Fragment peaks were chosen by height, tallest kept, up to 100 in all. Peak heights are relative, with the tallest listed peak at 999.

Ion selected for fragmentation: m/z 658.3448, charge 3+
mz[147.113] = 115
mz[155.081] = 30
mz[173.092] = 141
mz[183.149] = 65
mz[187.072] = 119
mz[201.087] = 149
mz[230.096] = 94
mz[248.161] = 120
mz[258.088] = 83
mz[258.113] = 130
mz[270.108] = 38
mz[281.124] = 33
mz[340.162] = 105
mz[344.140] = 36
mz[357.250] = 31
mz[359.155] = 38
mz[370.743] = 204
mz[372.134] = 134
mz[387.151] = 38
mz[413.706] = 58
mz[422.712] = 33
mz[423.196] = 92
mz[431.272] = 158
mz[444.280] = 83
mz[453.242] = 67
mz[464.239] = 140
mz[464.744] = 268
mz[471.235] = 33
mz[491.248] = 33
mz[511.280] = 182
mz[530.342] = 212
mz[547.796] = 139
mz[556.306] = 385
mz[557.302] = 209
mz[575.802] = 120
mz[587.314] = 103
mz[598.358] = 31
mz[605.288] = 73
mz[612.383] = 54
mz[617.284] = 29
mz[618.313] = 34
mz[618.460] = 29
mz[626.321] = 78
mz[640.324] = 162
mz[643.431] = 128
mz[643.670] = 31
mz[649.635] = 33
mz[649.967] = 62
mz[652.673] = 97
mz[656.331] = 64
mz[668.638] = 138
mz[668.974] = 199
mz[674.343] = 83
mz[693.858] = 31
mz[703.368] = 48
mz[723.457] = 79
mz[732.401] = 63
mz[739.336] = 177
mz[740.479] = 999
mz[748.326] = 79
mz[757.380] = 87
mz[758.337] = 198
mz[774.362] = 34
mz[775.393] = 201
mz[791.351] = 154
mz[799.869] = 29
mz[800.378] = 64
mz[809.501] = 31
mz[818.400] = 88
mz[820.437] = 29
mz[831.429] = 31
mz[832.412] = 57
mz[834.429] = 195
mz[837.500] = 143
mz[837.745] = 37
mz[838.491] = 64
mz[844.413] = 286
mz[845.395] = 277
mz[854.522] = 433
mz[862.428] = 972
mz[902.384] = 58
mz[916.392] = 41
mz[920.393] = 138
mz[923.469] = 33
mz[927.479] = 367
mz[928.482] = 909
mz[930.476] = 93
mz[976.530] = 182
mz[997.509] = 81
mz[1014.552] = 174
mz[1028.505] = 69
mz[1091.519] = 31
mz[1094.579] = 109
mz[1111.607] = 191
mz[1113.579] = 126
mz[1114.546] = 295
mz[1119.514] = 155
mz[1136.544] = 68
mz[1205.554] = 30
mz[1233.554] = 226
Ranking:
* TSRELSTSPC[+57.0215]NPIVRQK (prob. 0.99)
Modified residues: carbamidomethylation on C10; Monoisotopic mass: 1972.0160 Da; Error: -1.7 ppm; Intensity explained: 51%; Cleavages seen: 11 of 16; Protein: Zinc finger protein 106 (ZNF106, Q9H2Y7); Observed mass: 1972.013 Da; Order taken from the database: T1-L5, R15-Q16
Labelled peaks: 147.113: y1, 370.743: y6^2, 372.134: internal PC[+57.0215]N, 422.712: b8-H2O^2, 431.272: y3, 471.235: b9-H2O^2, 530.342: y4, 547.796: y9-NH3^2, 556.306: y9^2, 587.314: b5, 617.284: b11^2, 643.431: y5, 652.673: parent-NH3^3, 656.331: b6-H2O, 674.343: b6, 693.858: y12^2, 723.457: y6-NH3, 740.479: y6, 757.380: b7-H2O, 775.393: b7, 834.429: a8, 837.500: y7-NH3, 844.413: b8-H2O, 845.395: b8-NH3, 854.522: y7, 862.428: b8, 927.479: y16-H2O^2, 1014.552: y8, 1091.519: a10, 1094.579: y9-NH3, 1111.607: y9, 1119.514: b10, 1205.554: a11, 1233.554: b11

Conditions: Organism of origin: Homo sapiens. The digesting enzyme was trypsin. The technique used to fragment the peptides was HCD.